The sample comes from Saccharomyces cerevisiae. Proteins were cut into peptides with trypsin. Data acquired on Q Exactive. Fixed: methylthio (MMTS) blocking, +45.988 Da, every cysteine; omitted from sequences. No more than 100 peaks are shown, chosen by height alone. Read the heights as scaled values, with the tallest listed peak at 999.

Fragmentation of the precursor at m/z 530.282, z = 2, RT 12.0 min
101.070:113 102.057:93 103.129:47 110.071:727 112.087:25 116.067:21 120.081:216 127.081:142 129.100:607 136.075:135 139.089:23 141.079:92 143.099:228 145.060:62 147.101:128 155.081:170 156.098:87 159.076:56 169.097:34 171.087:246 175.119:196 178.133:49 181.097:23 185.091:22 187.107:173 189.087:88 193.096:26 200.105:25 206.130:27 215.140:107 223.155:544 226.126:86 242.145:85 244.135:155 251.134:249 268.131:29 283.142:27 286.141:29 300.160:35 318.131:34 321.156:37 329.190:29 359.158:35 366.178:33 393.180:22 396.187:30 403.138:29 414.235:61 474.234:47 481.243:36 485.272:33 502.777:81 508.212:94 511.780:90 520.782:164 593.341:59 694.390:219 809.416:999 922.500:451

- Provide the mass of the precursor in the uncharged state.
  First m/z − 1.00728, then × 2: 1058.549 Da.

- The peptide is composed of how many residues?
  9 residues long.

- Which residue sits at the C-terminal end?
  Arginine (R).

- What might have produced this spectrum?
  #1 HIDTAAIYR: 99%

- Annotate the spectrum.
  110.071 [H immonium], 112.087 [R-NH3 immonium], 136.075 [Y immonium], 175.119 [y1], 223.155 [a2], 321.156 [y2-NH3], 359.158 [DTAA internal], 366.178 [b3], 593.341 [y5], 694.390 [y6], 809.416 [y7], 922.500 [y8]

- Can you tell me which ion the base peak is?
  m/z 809.416 is labelled y7, which refers to the last 7 residues (DTAAIYR), charge 1+.

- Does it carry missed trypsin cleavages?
  No, none.

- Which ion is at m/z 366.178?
  The peak at m/z 366.178 is assigned to b3, which represents the first 3 residues (HID), charge 1+.